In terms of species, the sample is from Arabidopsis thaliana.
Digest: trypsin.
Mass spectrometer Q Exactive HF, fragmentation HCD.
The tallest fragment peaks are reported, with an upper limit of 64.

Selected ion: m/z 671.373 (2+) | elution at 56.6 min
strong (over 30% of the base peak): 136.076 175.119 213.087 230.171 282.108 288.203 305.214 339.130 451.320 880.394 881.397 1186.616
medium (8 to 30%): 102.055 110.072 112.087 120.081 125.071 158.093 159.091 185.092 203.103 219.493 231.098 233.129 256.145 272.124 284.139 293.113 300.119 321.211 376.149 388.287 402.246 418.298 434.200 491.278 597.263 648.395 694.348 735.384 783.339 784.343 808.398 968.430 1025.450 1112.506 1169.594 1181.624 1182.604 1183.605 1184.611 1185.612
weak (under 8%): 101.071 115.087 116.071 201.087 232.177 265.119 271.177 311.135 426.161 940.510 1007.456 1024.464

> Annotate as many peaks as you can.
{"y1": 175.119, "immonium Y": 136.076, "y2": 288.203, "tag ion": 305.214, "immonium E": 102.055, "y1-NH3": 158.093, "b1": 418.298, "y5": 694.348, "y3": 402.246, "immonium R-NH3": 112.087, "b3": 648.395, "y2-NH3": 271.177}

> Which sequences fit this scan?
[+304.2071]-LTEYENLR
Confidence: 99%

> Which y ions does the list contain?
y1, y2, y3 and y5.

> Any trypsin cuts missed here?
Missed sites: 0.